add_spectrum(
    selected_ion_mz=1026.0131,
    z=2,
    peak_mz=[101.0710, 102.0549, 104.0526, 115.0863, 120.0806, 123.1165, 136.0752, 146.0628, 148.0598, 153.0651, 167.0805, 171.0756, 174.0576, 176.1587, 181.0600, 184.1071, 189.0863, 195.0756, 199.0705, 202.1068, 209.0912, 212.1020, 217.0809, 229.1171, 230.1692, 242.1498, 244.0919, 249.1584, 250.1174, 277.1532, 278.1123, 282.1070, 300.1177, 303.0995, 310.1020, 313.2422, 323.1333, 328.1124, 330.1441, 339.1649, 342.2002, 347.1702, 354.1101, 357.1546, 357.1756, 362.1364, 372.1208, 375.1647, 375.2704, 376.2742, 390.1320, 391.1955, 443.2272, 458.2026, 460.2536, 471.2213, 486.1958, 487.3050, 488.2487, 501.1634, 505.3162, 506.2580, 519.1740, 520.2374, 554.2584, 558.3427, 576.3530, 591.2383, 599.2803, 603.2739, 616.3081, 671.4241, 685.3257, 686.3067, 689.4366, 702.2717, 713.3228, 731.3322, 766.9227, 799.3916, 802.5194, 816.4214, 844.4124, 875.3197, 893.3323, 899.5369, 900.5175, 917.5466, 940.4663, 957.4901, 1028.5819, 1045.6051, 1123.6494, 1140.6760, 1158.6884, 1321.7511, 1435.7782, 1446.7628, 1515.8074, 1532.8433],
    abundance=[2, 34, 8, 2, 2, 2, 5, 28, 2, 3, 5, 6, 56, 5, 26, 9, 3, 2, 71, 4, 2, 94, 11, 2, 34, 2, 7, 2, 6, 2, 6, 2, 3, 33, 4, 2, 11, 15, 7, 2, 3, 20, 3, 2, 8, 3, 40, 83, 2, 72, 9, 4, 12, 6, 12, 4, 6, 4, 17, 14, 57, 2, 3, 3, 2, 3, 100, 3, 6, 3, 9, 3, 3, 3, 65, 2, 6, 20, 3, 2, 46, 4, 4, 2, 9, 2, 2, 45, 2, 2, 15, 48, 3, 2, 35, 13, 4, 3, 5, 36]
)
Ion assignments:
- 101.0710: Imm-Q
- 102.0549: Imm-E
- 104.0526: Imm-M
- 136.0752: Imm-Y
- 146.0628: a(1)
- 174.0576: b(1)
- 184.1071: internal PN-CO
- 189.0863: internal ES-CO
- 199.0705: internal ES-H2O
- 212.1020: internal PN
- 217.0809: internal ES
- 229.1171: internal DL
- 230.1692: tag ion
- 242.1498: internal LQ
- 244.0919: internal QD
- 249.1584: internal YL-CO
- 250.1174: internal NY-CO
- 277.1532: internal YL
- 278.1123: internal NY
- 303.0995: b(2)
- 342.2002: internal DLL
- 357.1756: internal LQD
- 362.1364: a(3)
- 372.1208: b(3)-H2O
- 375.1647: internal PNY
- 376.2742: y(1)
- 390.1320: b(3)
- 391.1955: internal NYL
- 487.3050: y(2)-H2O
- 488.2487: internal PNYL
- 501.1634: b(4)-H2O
- 505.3162: y(2)
- 519.1740: b(4)
- 520.2374: internal YLQD
- 558.3427: y(3)-H2O
- 576.3530: y(3)
- 616.3081: internal PNYLQ
- 671.4241: y(4)-H2O
- 689.4366: y(4)
- 731.3322: internal PNYLQD
- 766.9227: y(11)++
- 802.5194: y(5)
- 875.3197: b(7)-H2O
- 893.3323: b(7)
- 899.5369: y(6)-H2O
- 900.5175: y(6)-NH3
- 917.5466: y(6)
- 1028.5819: y(7)-NH3
- 1045.6051: y(7)
- 1140.6760: y(8)-H2O
- 1158.6884: y(8)
- 1321.7511: y(9)
- 1515.8074: y(11)-NH3
- 1532.8433: y(11)
Putative peptide: (+42.01)-MESEPNYLQDLLAEK(+229.16)
Chance of being right: 99%
Not ruled out: none
Formula: C87[13C]4H144N19[15N]O31S
Calculated mass: 2050.0132 Da
Matched intensity: 84%
Bonds covered: 13 of 14
Protein match: K Homology domain-containing protein (NEMVEDRAFT_v1g96060, A7RWI4)
Species: Nematostella vectensis
Neutral mass: 2050.012 Da
Order not shown by the fragments: P5-N6

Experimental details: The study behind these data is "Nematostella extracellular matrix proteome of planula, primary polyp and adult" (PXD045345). In terms of species, the sample is from Nematostella vectensis. Experimental condition: material: decellularized mesoglea (extracellular matrix). Peptides were generated by digestion with trypsin. Acquired on Q Exactive.